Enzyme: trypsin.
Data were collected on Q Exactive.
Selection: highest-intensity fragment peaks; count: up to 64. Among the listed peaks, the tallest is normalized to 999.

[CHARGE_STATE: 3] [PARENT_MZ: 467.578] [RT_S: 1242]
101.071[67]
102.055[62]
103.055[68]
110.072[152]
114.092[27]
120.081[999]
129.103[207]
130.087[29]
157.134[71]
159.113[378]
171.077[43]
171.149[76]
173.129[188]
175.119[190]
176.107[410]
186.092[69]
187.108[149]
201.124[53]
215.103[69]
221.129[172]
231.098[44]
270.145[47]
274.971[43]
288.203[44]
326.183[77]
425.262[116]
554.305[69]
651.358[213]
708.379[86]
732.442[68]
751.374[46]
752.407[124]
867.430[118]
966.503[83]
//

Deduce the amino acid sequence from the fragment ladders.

The 3+ precursor ion, m/z 467.578, has neutral mass 1399.712 Da.

Here is the y series, read from the C-terminus and starting from water plus a proton (19.018):
y1 175.119: +156.101 = R
y2 288.203: +113.084 = L/I
y3 425.262: +137.059 = H
y4 554.305: +129.043 = E
y5 651.358: +97.053 = P
y6 752.407: +101.049 = T
y7 867.430: +115.023 = D
y8 966.503: +99.073 = V
Taking the last y ion from MH+ leaves 434.22 = an unresolved gap

Sequence with mass gaps: (434.22 Da)VDTPEHLR. I and L are not distinguished.

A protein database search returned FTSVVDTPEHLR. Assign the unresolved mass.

FTSV weighs 434.217, for the gap of 434.22.
Its calculated mass is 1399.710 Da, and the precursor gives 1399.712.

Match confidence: 99%
Ion assignments:
- 102.055: E immonium
- 110.072: H immonium
- 120.081: F immonium
- 159.113: int SV-CO
- 175.119: y1
- 187.108: int SV
- 215.103: int VD
- 221.129: a2
- 288.203: y2
- 326.183: y5++
- 425.262: y3
- 554.305: y4
- 651.358: y5
- 752.407: y6
- 867.430: y7
- 966.503: y8